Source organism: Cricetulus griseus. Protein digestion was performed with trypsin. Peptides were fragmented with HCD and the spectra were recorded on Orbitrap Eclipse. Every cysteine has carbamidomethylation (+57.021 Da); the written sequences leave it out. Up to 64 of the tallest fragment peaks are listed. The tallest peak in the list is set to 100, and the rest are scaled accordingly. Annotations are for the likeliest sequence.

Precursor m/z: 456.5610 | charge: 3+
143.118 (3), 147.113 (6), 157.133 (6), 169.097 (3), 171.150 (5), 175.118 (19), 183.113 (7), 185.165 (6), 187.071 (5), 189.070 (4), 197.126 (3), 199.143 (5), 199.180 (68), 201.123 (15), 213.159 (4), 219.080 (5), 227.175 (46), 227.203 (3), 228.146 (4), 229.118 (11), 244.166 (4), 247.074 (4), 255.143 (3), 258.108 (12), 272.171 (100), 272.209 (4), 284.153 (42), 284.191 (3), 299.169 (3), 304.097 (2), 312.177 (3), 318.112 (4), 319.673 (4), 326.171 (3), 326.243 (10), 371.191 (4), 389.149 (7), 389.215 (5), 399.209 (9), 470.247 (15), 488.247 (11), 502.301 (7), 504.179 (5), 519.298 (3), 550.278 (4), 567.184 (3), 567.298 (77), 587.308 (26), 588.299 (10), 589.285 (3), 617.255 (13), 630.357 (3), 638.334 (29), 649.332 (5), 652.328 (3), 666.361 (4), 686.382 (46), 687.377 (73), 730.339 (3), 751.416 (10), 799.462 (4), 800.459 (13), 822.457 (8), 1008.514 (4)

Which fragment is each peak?
175.118 [y1]; 201.123 [a2]; 229.118 [b2]; 258.108 [int(GEA)]; 284.153 [y5²⁺]; 304.097 [int(DMG)]; 312.177 [y2]; 318.112 [int(MGE)]; 319.673 [y6²⁺]; 371.191 [int(GEAL)]; 389.149 [int(MGEA)]; 399.209 [y3]; 470.247 [y4]; 550.278 [y5-NH3]; 567.298 [y5]; 617.255 [b6]; 638.334 [y6]; 730.339 [b7]; 751.416 [y7]; 822.457 [y8]; 1008.514 [y10]

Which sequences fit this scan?
LDMGEALAPASHR (firm, 99%)
Probably co-isolated: LLVVTDPR (2+, m/z 456.78): 227.175 [b2]; 272.171 [y2]; 326.243 [b3]; 488.247 [y4]; 686.382 [y6]; 799.462 [y7]